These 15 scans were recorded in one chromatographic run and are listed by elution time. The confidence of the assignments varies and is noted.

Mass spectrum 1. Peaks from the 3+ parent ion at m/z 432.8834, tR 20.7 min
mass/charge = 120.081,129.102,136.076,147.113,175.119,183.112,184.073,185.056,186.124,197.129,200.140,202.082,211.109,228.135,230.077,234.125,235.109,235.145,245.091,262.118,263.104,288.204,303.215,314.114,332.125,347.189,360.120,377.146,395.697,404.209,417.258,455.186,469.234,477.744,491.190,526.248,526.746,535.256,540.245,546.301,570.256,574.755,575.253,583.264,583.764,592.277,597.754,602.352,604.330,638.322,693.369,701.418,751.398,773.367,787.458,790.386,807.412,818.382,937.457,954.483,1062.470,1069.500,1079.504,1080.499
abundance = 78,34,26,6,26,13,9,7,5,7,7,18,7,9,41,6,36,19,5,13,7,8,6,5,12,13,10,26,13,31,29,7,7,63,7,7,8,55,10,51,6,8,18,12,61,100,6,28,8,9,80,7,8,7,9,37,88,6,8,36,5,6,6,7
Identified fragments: 175.119 -> y1 +R; 303.215 -> y2 +K; 417.258 -> y3 +N; 546.301 -> y4 +E; 693.369 -> y5 +F; 347.189 -> y5²⁺; 807.412 -> y6 +N; 404.209 -> y6²⁺; 954.483 -> y7 +F; 477.744 -> y7²⁺; 1069.500 -> y8 +D; 535.256 -> y8²⁺; 592.277 -> y9²⁺ +N; 228.135 -> b2 +IN; 790.386 -> y6-NH3; 395.697 -> y6-NH3²⁺; 937.457 -> y7-NH3; 469.234 -> y7-NH3²⁺; 526.248 -> y8-H2O²⁺; 526.746 -> y8-NH3²⁺; 583.764 -> y9-NH3²⁺; 211.109 -> b2-NH3; 200.140 -> a2; 202.082 -> int. ND-CO; 230.077 -> int. ND; 234.125 -> int. FN-CO; 235.109 -> int. DF-CO; 262.118 -> int. FN; 263.104 -> int. DF; 377.146 -> int. NDF; 491.190 -> int. NDFN; 120.081 -> immonium F
Rank 1: INDFNFENKR [99%]

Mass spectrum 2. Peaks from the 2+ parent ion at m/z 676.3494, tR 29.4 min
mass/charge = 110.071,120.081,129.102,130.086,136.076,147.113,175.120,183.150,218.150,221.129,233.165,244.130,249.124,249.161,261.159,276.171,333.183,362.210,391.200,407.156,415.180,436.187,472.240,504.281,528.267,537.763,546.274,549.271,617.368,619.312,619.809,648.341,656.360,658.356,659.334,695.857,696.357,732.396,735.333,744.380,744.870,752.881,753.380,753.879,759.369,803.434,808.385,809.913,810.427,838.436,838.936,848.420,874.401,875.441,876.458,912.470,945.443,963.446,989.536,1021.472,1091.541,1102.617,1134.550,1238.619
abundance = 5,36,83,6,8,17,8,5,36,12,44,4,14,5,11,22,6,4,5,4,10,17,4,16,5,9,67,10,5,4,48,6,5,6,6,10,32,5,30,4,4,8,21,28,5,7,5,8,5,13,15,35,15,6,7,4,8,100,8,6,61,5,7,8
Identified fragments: 147.113 -> y1 +K; 218.150 -> y2 +A; 436.187 -> y4 +CD; 549.271 -> y5 +I; 735.333 -> y7 +DA; 848.420 -> y8 +L; 963.446 -> y9 +D; 1091.541 -> y10 +K; 546.274 -> y10²⁺; 1238.619 -> y11 +F; 619.809 -> y11²⁺; 261.159 -> b2 +IF; 504.281 -> b4 +KD; 617.368 -> b5 +L; 732.396 -> b6 +D; 803.434 -> b7 +A; 1134.550 -> b10 +ICD; 129.102 -> y1-H2O; 130.086 -> y1-NH3; 945.443 -> y9-H2O; 537.763 -> y10-NH3²⁺; 233.165 -> a2; 244.130 -> int. KD; 276.171 -> int. FK; 391.200 -> int. FKD; 415.180 -> int. DLDA; 472.240 -> int. KDLD; 120.081 -> immonium F
Rank 1: IFKDLDAICDAK [90%]

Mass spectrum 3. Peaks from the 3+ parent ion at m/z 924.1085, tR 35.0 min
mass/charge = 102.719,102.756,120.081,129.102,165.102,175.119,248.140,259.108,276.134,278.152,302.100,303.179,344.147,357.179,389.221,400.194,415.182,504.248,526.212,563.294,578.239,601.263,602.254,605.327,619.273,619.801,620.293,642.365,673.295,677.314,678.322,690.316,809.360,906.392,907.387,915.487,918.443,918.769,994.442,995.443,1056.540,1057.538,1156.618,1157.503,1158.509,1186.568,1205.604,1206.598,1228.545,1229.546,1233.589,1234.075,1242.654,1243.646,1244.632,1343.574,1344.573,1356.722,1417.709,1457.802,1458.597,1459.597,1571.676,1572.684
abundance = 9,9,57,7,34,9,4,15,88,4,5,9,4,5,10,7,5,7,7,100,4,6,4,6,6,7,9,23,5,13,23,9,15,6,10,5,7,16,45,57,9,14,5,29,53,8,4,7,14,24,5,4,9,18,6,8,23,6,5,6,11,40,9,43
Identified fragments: 175.119 -> y1 +R; 400.194 -> b3 +RQD; 619.801 -> b10²⁺; 677.314 -> b11²⁺ +D; 673.295 -> y6-NH3; 120.081 -> immonium F
Rank 1: RQDGSYIRFDDNACVLLNPTGEMR [60%]

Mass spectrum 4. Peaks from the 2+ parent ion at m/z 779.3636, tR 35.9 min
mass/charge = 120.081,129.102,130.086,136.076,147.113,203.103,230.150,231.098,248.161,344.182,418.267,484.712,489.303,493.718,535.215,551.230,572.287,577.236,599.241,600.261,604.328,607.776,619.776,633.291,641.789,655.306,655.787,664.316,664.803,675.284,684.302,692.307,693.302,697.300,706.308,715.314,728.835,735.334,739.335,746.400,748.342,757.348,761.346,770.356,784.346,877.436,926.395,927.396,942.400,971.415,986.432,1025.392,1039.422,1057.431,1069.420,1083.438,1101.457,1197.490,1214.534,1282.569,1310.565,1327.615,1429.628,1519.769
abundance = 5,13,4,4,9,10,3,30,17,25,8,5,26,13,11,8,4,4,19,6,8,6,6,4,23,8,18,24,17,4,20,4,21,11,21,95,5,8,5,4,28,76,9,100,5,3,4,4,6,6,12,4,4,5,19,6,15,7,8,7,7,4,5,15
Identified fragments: -
Rank 1: unidentified

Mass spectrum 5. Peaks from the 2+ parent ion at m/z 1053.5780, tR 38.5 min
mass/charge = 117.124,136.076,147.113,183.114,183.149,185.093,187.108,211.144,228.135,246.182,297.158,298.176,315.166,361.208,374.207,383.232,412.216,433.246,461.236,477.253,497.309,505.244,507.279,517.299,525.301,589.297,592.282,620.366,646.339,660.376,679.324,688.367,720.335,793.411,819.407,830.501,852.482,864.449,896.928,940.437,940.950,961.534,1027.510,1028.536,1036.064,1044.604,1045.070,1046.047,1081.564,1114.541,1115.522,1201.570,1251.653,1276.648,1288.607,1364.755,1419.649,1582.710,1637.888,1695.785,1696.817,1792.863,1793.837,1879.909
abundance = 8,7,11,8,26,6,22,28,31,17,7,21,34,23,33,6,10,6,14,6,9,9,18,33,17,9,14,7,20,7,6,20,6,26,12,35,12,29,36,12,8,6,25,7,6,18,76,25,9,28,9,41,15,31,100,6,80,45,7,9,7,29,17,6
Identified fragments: 147.113 -> y1 +K; 507.279 -> y5; 620.366 -> y6 +I; 830.501 -> y8 +PI; 1081.564 -> y11 +GGD(+21.98); 1251.653 -> y13 +GI; 1364.755 -> y14 +I; 1637.888 -> y17 +TTA; 1276.648 -> b14; 589.297 -> y12-NH3²⁺; 1045.070 -> p-NH3²⁺
Rank 1: QGLGITTAIGIGGDPIIGTTTK with a sodium ion in place of a proton (+21.982 Da) (unlocalised) [40%]

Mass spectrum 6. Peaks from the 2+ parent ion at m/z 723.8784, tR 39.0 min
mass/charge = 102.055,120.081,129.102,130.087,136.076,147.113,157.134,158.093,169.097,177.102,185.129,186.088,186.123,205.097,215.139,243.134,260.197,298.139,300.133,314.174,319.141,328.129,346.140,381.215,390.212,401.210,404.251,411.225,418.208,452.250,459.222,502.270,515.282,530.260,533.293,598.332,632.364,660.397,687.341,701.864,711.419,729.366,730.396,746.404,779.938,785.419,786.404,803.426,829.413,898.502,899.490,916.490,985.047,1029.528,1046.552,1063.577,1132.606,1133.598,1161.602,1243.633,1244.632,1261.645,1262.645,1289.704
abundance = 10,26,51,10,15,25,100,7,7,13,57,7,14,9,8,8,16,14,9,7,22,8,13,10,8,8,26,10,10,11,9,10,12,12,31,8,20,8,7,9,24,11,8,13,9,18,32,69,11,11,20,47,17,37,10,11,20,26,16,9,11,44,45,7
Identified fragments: -
Rank 1: no confident match

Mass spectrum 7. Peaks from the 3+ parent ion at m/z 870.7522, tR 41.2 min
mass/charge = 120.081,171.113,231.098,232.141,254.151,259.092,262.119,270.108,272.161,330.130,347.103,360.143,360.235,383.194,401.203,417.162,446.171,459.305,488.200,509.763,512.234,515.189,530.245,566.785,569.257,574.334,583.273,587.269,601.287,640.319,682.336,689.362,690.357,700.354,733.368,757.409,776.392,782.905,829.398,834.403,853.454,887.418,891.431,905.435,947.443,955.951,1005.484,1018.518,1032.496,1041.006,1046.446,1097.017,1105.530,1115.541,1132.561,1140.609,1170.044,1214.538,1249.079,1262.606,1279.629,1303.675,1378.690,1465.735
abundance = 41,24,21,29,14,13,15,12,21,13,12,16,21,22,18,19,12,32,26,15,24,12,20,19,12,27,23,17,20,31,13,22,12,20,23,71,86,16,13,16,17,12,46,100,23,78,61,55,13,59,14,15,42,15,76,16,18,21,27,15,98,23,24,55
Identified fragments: 232.141 -> y2 +GR; 360.235 -> y3 +K; 459.305 -> y4 +V; 574.334 -> y5 +D; 689.362 -> y6 +D; 776.392 -> y7 +S; 905.435 -> y8 +E; 1018.518 -> y9 +L; 509.763 -> y9²⁺; 1132.561 -> y10 +N; 566.785 -> y10²⁺; 1279.629 -> y11 +F; 640.319 -> y11²⁺; 1378.690 -> y12 +V; 1465.735 -> y13 +S; 733.368 -> y13²⁺; 782.905 -> y14²⁺ +V; 834.403 -> y15²⁺ +C; 891.431 -> y16²⁺ +N; 955.951 -> y17²⁺ +E; 1005.484 -> y18²⁺ +V; 1041.006 -> y19²⁺ +A; 1105.530 -> y20²⁺ +E; 1170.044 -> y21²⁺ +E; 1249.079 -> y23²⁺ +GT; 171.113 -> b2 +IG; 272.161 -> b3 +T; 401.203 -> b4 +E; 530.245 -> b5 +E; 601.287 -> b6 +A; 700.354 -> b7 +V; 829.398 -> b8 +E; 1046.446 -> b10 +NC; 887.418 -> y8-H2O; 1115.541 -> y10-NH3; 1262.606 -> y11-NH3; 947.443 -> y17-NH3²⁺; 1032.496 -> y19-NH3²⁺; 1097.017 -> y20-NH3²⁺; 254.151 -> b3-H2O; 383.194 -> b4-H2O; 512.234 -> b5-H2O; 583.273 -> b6-H2O; 682.336 -> b7-H2O; 1214.538 -> b12-H2O; 231.098 -> int. TE; 259.092 -> int. EE; 262.119 -> int. FN; 330.130 -> int. EEA; 347.103 -> int. ENC; 360.143 -> int. TEE; 417.162 -> int. GTEE; 446.171 -> int. VENC; 120.081 -> immonium F
Rank 1: IGTEEAVENCVSVFNLESDDVKGR [90%]

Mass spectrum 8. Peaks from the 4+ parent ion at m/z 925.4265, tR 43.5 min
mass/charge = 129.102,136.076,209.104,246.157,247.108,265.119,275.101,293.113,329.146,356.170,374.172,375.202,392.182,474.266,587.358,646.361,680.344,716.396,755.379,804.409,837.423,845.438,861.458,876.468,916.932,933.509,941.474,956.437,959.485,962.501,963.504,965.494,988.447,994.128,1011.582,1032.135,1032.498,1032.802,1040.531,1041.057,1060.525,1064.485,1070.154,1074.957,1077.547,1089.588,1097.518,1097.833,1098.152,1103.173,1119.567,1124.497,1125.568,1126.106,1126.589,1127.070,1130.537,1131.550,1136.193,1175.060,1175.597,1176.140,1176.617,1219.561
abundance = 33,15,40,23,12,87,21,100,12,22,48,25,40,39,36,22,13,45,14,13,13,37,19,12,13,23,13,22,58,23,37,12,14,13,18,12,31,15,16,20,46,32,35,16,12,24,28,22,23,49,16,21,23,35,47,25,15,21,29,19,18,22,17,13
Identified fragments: 246.157 -> y2 +AR; 375.202 -> y3 +E; 474.266 -> y4 +V; 587.358 -> y5 +L; 716.396 -> y6 +E; 845.438 -> y7 +E; 959.485 -> y8 +N; 1060.525 -> y9 +T; 1131.550 -> y10 +A; 1032.135 -> y27³⁺; 1070.154 -> y28³⁺ +N; 1103.173 -> y29³⁺ +V; 1136.193 -> y30³⁺ +V; 293.113 -> b2 +EY; 392.182 -> b3 +V; 941.474 -> y8-H2O; 275.101 -> b2-H2O; 374.172 -> b3-H2O; 988.447 -> b17-H2O²⁺; 265.119 -> a2; 329.146 -> int. VND; 136.076 -> immonium Y
Rank 1: EYVVNDLTSLQSEYDKAIMESNATNEELVEAR and a calcium ion in place of two protons (+37.947 Da), position not fixed by the fragments [40%]

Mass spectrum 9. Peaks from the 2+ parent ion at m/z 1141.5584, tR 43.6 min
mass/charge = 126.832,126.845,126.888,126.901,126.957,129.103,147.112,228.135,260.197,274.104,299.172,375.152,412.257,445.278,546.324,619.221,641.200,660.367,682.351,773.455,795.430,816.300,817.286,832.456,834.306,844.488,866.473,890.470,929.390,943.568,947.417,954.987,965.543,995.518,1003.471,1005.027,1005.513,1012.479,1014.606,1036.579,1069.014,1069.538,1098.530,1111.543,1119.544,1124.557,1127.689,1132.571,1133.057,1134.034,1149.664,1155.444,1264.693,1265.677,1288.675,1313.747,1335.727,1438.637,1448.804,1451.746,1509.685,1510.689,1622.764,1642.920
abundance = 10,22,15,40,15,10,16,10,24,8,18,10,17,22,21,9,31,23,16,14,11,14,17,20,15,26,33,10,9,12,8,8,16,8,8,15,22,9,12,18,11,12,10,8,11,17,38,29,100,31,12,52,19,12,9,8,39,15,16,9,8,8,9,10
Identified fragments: 147.112 -> y1 +K; 260.197 -> y2 +I; 445.278 -> y4 +GQ; 546.324 -> y5 +T; 660.367 -> y6 +N; 773.455 -> y7 +L; 844.488 -> y8 +A; 943.568 -> y9 +V; 1014.606 -> y10 +A; 1127.689 -> y11 +L; 1264.693 -> y12 +D(+21.98); 1335.727 -> y13 +A; 1448.804 -> y14 +I; 832.456 -> y16²⁺ +NT; 1005.027 -> y19²⁺ +TED; 1069.538 -> y20²⁺ +E; 274.104 -> b3 +SGE; 375.152 -> b4 +T; 619.221 -> b6 +ED; 834.306 -> b8 +NT; 1155.444 -> b11 +IAD(+21.98); 1438.637 -> b14 +LAV; 1509.685 -> b15 +A; 1622.764 -> b16 +L; 129.103 -> y1-H2O; 816.300 -> b8-H2O; 817.286 -> b8-NH3; 929.390 -> b9-H2O; 1132.571 -> p-H2O²⁺; 1133.057 -> p-NH3²⁺; 228.135 -> int. LN; 299.172 -> int. ALN; 1510.689 -> b15 iso1
Rank 1: SGETEDNTIADLAVALNTGQIK plus a sodium ion in place of a proton (+21.982 Da), site not determined [90%]

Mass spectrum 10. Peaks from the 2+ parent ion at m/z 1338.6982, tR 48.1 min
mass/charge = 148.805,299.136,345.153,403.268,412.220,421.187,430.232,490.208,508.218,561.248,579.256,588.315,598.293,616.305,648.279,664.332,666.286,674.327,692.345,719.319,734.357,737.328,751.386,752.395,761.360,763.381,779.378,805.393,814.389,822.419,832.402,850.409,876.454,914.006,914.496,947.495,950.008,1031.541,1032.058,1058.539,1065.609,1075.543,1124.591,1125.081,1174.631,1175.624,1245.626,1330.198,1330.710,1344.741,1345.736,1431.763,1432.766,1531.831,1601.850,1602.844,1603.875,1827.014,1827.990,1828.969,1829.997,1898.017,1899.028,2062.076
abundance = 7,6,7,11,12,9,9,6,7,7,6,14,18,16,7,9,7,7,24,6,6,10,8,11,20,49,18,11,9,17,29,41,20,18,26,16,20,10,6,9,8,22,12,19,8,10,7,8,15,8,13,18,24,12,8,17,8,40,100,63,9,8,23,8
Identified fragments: 403.268 -> y3 +QKK; 692.345 -> y5 +C[+71.0371]D; 763.381 -> y6 +A; 876.454 -> y7 +I; 947.495 -> y8 +A; 1075.543 -> y9 +Q; 1174.631 -> y10 +V; 1344.741 -> y12 +GL; 1431.763 -> y13 +S; 1827.014 -> y18; 914.006 -> y18²⁺; 1898.017 -> y19 +A; 430.232 -> b5; 616.305 -> b6 +W; 779.378 -> b7 +Y; 850.409 -> b8 +A; 1245.626 -> b13; 1601.850 -> b17; 674.327 -> y5-H2O; 1058.539 -> y9-NH3; 412.220 -> b5-H2O; 598.293 -> b6-H2O; 761.360 -> b7-H2O; 832.402 -> b8-H2O; 588.315 -> a6; 751.386 -> a7; 822.419 -> a8; 1330.198 -> p-NH3²⁺; 421.187 -> int. AWY; 508.218 -> int. SAWY; 1175.624 -> y10 iso1; 1330.710 -> p-NH3²⁺ iso1; 1345.736 -> y12 iso1; 1432.766 -> y13 iso1
Rank 1: LGTSAWYAPGAAVSGLVQAIAC[+71.0371]DQKK [90%]

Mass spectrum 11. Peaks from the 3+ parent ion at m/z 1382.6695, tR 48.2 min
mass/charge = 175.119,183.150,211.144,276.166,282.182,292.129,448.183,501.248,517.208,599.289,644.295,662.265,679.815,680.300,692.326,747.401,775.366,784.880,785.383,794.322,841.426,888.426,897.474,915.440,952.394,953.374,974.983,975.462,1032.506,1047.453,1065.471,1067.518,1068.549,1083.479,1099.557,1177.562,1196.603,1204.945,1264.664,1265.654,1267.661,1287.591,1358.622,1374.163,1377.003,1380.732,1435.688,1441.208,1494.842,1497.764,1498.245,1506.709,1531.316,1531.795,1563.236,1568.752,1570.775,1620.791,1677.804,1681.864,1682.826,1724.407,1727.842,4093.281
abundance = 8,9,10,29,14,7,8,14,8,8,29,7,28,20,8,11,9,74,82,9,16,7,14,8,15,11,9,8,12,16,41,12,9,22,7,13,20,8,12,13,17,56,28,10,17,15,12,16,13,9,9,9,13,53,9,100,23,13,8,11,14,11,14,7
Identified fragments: 175.119 -> y1 +R; 276.166 -> y2 +T; 747.401 -> y7; 1177.562 -> y12; 974.983 -> y19²⁺; 1032.506 -> y20²⁺ +D; 1441.208 -> y28²⁺; 1497.764 -> y29²⁺ +L; 1563.236 -> y30²⁺ +M; 1620.791 -> y31²⁺ +D; 1727.842 -> y33²⁺ +TL; 292.129 -> b3 +GFS; 692.326 -> b7; 1435.688 -> b27²⁺; 1570.775 -> b30²⁺ +VNG; 775.366 -> b8-H2O; 1377.003 -> p-NH3³⁺
Rank 1: GFSLESATLDMLGTCEKVSIDKDNTTIVNGSGDAATIDTR [90%]

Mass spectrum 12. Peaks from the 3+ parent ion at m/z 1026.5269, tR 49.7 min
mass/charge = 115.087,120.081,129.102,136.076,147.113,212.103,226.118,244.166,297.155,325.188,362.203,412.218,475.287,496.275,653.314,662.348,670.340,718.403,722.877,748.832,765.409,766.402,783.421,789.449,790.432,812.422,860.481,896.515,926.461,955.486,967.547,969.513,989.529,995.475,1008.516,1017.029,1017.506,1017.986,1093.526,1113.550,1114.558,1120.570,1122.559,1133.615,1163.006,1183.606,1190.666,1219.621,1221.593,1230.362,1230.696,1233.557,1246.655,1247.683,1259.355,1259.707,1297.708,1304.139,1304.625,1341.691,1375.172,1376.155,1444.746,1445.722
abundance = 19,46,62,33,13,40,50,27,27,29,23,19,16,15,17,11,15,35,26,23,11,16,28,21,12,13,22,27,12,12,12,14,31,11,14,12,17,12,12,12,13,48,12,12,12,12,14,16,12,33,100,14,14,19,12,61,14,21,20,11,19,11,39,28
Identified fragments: 147.113 -> y1 +K; 362.203 -> y3 +TN; 475.287 -> y4 +L; 718.403 -> y7 +GSV; 789.449 -> y8 +A; 860.481 -> y9 +A; 989.529 -> y10 +E; 1120.570 -> y11 +M; 1219.621 -> y12 +V; 722.877 -> y14²⁺ +PQ; 766.402 -> y15²⁺ +S; 670.340 -> b6; 783.421 -> b7 +L; 896.515 -> b8 +I; 967.547 -> b9 +A; 1183.606 -> b11 +SE; 1444.746 -> b13 +NF; 129.102 -> y1-H2O; 653.314 -> b6-NH3; 765.409 -> b7-H2O; 325.188 -> int. PQV; 412.218 -> int. SPQV; 120.081 -> immonium F
Rank 1: QLEGIELIASENFTSPQVMEAAGSVLTNK at M+1 [95%]

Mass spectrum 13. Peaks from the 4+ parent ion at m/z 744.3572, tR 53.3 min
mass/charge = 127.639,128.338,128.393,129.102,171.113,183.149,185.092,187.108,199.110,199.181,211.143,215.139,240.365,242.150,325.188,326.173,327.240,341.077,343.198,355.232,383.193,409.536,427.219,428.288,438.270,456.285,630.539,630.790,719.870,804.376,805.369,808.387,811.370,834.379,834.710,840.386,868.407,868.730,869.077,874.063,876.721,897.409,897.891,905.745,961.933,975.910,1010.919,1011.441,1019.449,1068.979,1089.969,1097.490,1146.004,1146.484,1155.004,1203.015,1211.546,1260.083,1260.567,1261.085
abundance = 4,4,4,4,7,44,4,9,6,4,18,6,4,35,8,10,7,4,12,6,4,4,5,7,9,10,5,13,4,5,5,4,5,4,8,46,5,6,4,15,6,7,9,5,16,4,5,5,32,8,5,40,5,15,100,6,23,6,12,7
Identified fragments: 897.409 -> y16²⁺; 961.933 -> y17²⁺ +E; 1019.449 -> y18²⁺ +D; 1068.979 -> y19²⁺ +V; 1097.490 -> y20²⁺ +G; 1155.004 -> y21²⁺ +D; 1211.546 -> y22²⁺ +I; 1260.083 -> y23²⁺ +P; 242.150 -> b3 +AGI; 355.232 -> b4 +L; 456.285 -> b5 +T; 1010.919 -> y18-NH3²⁺; 1146.004 -> y21-H2O²⁺; 1146.484 -> y21-NH3²⁺; 438.270 -> b5-H2O; 327.240 -> a4; 428.288 -> a5; 171.113 -> int. GI; 183.149 -> int. PI-CO; 199.110 -> int. TP; 211.143 -> int. PI; 215.139 -> int. LT; 326.173 -> int. PID; 383.193 -> int. PIDG; 427.219 -> int. TPID
Rank 1: AGILTPIDGVDEGEHVTMLVMPVMLNNA with a calcium ion in place of two protons (+37.947 Da) (unlocalised) [40%]

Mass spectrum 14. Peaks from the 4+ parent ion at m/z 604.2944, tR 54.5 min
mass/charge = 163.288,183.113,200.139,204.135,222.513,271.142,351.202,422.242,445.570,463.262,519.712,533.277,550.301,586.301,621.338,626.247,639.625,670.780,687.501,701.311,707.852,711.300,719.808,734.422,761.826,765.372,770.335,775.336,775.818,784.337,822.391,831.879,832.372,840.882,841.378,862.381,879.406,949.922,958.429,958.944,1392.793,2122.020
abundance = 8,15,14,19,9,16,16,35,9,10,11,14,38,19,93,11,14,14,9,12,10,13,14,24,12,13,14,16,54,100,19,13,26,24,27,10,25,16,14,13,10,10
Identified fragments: 204.135 -> y2 +GK; 351.202 -> y3 +F; 422.242 -> y4 +A; 550.301 -> y5 +Q; 621.338 -> y6 +A; 734.422 -> y7 +I; 707.852 -> y13²⁺; 765.372 -> y14²⁺ +D; 822.391 -> y15²⁺ +N; 879.406 -> y16²⁺ +N; 533.277 -> y5-NH3; 949.922 -> y18-NH3²⁺; 200.139 -> a2; 271.142 -> int. AQA
Rank 1: QVASISANNDETIGELIAQAFGK + a calcium ion in place of two protons (+37.947 Da) (site open) [90%]

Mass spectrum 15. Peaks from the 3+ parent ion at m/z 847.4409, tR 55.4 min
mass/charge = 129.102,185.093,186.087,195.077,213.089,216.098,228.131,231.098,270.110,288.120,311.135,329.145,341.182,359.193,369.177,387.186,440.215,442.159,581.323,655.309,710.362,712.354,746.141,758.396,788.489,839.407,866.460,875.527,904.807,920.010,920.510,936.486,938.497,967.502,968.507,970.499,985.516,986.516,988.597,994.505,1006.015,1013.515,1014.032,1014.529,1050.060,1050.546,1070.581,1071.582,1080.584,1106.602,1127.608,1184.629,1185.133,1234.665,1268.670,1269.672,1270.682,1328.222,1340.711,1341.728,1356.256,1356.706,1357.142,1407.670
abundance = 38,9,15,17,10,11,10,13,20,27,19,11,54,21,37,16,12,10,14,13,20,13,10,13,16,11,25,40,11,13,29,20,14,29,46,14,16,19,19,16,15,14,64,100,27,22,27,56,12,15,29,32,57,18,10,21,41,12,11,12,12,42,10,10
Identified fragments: 788.489 -> y8; 875.527 -> y9 +S; 988.597 -> y10 +L; 936.486 -> y19²⁺; 1050.060 -> y21²⁺ +NI; 1106.602 -> y22²⁺ +L; 329.145 -> b3 +EAQ; 129.102 -> y1-H2O; 311.135 -> b3-H2O
Rank 1: EAQLNIVETASSTDALSSLVAALSK, carrying a sodium ion in place of a proton (+21.982 Da) at an undetermined site [40%]

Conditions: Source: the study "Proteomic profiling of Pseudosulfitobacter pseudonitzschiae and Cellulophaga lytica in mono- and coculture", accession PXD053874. The study's record names Cellulophaga lytica and Pseudosulfitobacter pseudonitzschiae. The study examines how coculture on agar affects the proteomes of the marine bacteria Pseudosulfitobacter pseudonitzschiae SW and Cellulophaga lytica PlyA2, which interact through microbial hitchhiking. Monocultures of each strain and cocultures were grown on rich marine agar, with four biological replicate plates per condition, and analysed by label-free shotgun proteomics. Conditions of this sample: material: cells from agar colonies; medium: RMAR agar (1.2% agar). Proteins were digested with trypsin. Fragmentation by HCD; spectra measured on Orbitrap Exploris 480.